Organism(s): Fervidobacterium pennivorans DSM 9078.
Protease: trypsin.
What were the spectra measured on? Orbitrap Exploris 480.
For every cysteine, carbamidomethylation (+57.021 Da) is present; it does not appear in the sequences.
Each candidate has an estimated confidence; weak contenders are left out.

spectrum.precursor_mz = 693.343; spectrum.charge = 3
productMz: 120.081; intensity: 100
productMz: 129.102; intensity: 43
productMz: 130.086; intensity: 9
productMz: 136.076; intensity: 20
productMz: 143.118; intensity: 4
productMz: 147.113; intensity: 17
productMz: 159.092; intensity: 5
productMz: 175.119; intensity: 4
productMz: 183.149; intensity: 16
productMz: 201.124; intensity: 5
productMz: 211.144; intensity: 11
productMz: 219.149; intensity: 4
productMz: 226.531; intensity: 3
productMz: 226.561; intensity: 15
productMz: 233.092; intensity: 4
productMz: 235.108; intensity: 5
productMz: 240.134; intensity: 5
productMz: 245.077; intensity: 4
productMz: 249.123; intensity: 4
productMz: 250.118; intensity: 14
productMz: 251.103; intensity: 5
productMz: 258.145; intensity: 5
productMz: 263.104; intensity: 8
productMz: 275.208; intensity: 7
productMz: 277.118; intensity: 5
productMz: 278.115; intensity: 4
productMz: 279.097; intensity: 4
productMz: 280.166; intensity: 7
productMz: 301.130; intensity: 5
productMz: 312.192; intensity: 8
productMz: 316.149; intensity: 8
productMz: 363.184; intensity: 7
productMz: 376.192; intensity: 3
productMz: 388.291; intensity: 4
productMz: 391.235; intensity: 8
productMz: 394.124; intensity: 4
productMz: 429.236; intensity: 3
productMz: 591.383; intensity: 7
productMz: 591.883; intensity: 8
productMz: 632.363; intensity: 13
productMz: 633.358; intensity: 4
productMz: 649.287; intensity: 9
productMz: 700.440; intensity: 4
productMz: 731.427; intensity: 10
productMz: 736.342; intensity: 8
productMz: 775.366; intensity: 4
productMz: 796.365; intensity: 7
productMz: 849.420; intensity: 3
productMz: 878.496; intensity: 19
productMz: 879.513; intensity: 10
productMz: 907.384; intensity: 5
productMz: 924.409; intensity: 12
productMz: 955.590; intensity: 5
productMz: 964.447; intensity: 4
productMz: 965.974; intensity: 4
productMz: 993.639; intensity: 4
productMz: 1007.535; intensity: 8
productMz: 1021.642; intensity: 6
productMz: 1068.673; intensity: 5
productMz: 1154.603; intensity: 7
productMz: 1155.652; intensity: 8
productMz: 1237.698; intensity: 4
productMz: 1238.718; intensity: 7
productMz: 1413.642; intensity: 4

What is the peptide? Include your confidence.
FDEKEFQFEFVDELKK (99%)

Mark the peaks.
120.081 imm(F); 129.102 y1-H2O+; 130.086 y1-NH3+; 147.113 y1+; 235.108 a2+; 240.134 internal EK-H2O; 245.077 internal DE; 249.123 internal EF-CO; 258.145 internal EK; 263.104 b2+; 275.208 y2+; 277.118 internal EF; 388.291 y3+; 632.363 y5+; 649.287 b5+; 731.427 y6+; 796.365 b6+; 878.496 y7+; 907.384 b7-NH3+; 924.409 b7+; 965.974 y15++; 1007.535 y8+; 1154.603 y9+

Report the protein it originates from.
Uncharacterized protein (Ferpe_1335, H9UD19), residues 63 to 78.

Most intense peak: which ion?
The peak at m/z 120.081 is assigned to imm(F), which represents the immonium ion of phenylalanine.

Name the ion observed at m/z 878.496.
At m/z 878.496: y7+, corresponding to the last 7 residues (FVDELKK), charge 1+.